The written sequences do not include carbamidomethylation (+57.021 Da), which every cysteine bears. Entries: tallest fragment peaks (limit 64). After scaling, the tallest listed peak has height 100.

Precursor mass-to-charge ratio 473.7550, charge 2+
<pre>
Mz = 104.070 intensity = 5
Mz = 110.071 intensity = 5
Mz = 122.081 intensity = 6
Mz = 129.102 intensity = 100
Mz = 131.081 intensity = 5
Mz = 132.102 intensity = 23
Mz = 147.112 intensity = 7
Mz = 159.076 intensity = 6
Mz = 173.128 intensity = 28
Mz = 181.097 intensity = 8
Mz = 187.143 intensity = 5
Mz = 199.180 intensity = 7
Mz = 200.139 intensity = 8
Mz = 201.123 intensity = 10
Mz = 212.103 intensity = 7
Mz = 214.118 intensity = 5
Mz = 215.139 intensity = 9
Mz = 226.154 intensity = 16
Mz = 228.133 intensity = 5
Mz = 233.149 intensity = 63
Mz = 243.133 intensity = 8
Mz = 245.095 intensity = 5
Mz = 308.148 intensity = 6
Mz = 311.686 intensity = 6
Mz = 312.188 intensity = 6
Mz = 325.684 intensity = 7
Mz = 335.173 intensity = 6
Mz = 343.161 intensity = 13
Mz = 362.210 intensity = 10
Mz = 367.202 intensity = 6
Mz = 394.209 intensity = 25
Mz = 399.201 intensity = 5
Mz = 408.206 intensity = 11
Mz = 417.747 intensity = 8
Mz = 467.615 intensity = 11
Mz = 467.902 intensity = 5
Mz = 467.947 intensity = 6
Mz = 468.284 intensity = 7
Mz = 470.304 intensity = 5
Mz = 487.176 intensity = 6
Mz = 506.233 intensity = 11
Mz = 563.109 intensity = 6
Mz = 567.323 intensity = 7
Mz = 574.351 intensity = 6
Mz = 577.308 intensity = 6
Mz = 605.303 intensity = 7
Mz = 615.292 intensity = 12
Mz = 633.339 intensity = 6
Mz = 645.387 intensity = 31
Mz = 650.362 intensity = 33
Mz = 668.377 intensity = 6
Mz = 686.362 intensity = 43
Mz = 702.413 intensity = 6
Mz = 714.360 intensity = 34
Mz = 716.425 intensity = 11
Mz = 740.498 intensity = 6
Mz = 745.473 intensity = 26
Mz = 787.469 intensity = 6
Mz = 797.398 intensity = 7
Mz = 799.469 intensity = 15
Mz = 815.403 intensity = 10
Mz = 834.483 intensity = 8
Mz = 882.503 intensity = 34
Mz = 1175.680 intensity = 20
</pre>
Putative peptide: M(ox)PGKNAVTL - 99%
Modifications: oxidation on M1 | Elemental formula: C40H71N11O13S | Calculated mass: 945.4954 Da | Share of listed intensity explained: 39% | Protein match: Diacylglycerol O-acyltransferase 2 (DGAT2, Q96PD7) | Position in protein: 248-256 | Taxon: Homo sapiens | Measured neutral mass: 945.495 Da
Assignments:
<pre>
Mz = 104.070 intensity = 5 id = n/a
Mz = 110.071 intensity = 5 id = n/a
Mz = 122.081 intensity = 6 id = n/a
Mz = 129.102 intensity = 100 id = n/a
Mz = 131.081 intensity = 5 id = n/a
Mz = 132.102 intensity = 23 id = y1
Mz = 147.112 intensity = 7 id = n/a
Mz = 159.076 intensity = 6 id = n/a
Mz = 173.128 intensity = 28 id = n/a
Mz = 181.097 intensity = 8 id = b2-CH4SO
Mz = 187.143 intensity = 5 id = n/a
Mz = 199.180 intensity = 7 id = n/a
Mz = 200.139 intensity = 8 id = n/a
Mz = 201.123 intensity = 10 id = n/a
Mz = 212.103 intensity = 7 id = n/a
Mz = 214.118 intensity = 5 id = n/a
Mz = 215.139 intensity = 9 id = y2-H2O
Mz = 226.154 intensity = 16 id = n/a
Mz = 228.133 intensity = 5 id = n/a
Mz = 233.149 intensity = 63 id = y2
Mz = 243.133 intensity = 8 id = n/a
Mz = 245.095 intensity = 5 id = b2
Mz = 308.148 intensity = 6 id = b6(2+)
Mz = 311.686 intensity = 6 id = n/a
Mz = 312.188 intensity = 6 id = n/a
Mz = 325.684 intensity = 7 id = n/a
Mz = 335.173 intensity = 6 id = n/a
Mz = 343.161 intensity = 13 id = n/a
Mz = 362.210 intensity = 10 id = n/a
Mz = 367.202 intensity = 6 id = n/a
Mz = 394.209 intensity = 25 id = n/a
Mz = 399.201 intensity = 5 id = b8-H2O(2+)
Mz = 408.206 intensity = 11 id = b8(2+)
Mz = 417.747 intensity = 8 id = n/a
Mz = 467.615 intensity = 11 id = n/a
Mz = 467.902 intensity = 5 id = n/a
Mz = 467.947 intensity = 6 id = n/a
Mz = 468.284 intensity = 7 id = n/a
Mz = 470.304 intensity = 5 id = n/a
Mz = 487.176 intensity = 6 id = n/a
Mz = 506.233 intensity = 11 id = n/a
Mz = 563.109 intensity = 6 id = n/a
Mz = 567.323 intensity = 7 id = PGKNAV internal
Mz = 574.351 intensity = 6 id = n/a
Mz = 577.308 intensity = 6 id = n/a
Mz = 605.303 intensity = 7 id = n/a
Mz = 615.292 intensity = 12 id = b6
Mz = 633.339 intensity = 6 id = n/a
Mz = 645.387 intensity = 31 id = y6
Mz = 650.362 intensity = 33 id = b7-CH4SO
Mz = 668.377 intensity = 6 id = n/a
Mz = 686.362 intensity = 43 id = a7
Mz = 702.413 intensity = 6 id = y7
Mz = 714.360 intensity = 34 id = b7
Mz = 716.425 intensity = 11 id = n/a
Mz = 740.498 intensity = 6 id = n/a
Mz = 745.473 intensity = 26 id = n/a
Mz = 787.469 intensity = 6 id = n/a
Mz = 797.398 intensity = 7 id = b8-H2O
Mz = 799.469 intensity = 15 id = y8
Mz = 815.403 intensity = 10 id = b8
Mz = 834.483 intensity = 8 id = n/a
Mz = 882.503 intensity = 34 id = n/a
Mz = 1175.680 intensity = 20 id = n/a
</pre>

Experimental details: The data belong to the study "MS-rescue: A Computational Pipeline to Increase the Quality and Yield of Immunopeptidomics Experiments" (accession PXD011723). The sample comes from Homo sapiens. No enzymatic digestion preceded the measurement of these peptides. The mass spectrometer used for acquisition was Orbitrap Fusion Lumos.